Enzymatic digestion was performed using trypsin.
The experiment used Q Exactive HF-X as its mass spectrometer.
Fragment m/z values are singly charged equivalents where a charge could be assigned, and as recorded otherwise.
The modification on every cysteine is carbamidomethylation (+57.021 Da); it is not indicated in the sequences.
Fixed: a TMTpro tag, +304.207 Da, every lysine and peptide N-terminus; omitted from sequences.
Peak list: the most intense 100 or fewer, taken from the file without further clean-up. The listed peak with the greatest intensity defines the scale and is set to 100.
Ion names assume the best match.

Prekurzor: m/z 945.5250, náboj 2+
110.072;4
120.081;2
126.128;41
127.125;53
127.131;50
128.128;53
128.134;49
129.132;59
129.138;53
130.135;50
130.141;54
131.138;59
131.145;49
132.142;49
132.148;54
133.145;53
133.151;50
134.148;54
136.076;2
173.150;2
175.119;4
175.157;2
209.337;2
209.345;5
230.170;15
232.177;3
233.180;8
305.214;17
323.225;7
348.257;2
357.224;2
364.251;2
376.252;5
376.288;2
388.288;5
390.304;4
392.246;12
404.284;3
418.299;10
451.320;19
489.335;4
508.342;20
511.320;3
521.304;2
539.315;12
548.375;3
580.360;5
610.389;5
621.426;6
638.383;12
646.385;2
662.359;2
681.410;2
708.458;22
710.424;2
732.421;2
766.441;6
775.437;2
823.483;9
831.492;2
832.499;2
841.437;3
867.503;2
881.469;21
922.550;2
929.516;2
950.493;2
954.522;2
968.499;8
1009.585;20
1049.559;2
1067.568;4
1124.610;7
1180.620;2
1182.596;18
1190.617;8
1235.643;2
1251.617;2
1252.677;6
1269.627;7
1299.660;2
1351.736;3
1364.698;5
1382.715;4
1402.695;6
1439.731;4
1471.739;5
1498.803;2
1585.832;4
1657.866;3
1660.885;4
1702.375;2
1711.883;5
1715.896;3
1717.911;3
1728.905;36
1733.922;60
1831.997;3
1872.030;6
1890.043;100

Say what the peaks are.
451.320: y1 +K
508.342: y2 +G
621.426: y3 +L
708.458: y4 +S
823.483: y5 +N(+0.98)
922.550: y6 +V
1009.585: y7 +S
1124.610: y8 +D
1252.677: y9 +Q
1351.736: y10 +V
1498.803: y11 +F
392.246: b1 +S
539.315: b2 +F
638.383: b3 +V
766.441: b4 +Q
881.469: b5 +D
968.499: b6 +S
1067.568: b7 +V
1182.596: b8 +N(+0.98)
1269.627: b9 +S
1382.715: b10 +L
1439.731: b11 +G
1235.643: y9-NH3
521.304: b2-H2O
950.493: b6-H2O
1049.559: b7-H2O
1251.617: b9-H2O
1364.698: b10-H2O
364.251: a1
511.320: a2
610.389: a3
1890.043: precursor
120.081: immonium F
305.214: intact tag
126.128: reporter ion
127.125: reporter ion
127.131: reporter ion
128.128: reporter ion
128.134: reporter ion
129.132: reporter ion
129.138: reporter ion
130.135: reporter ion
130.141: reporter ion
131.138: reporter ion
131.145: reporter ion
132.142: reporter ion
132.148: reporter ion
133.145: reporter ion
133.151: reporter ion
134.148: reporter ion

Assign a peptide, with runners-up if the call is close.
SFVQDSVN(+0.98)SLGK
ID confidence: 99%

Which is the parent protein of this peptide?
Ankyrin-3 isoform X22 (ANK3, A0A9F5N0V8), residues 3787 to 3798.

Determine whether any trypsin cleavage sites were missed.
The peptide contains none.

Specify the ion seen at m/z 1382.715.
Identity of m/z 1382.715: b10 - the first 10 residues (SFVQDSVNSL), charge 1+.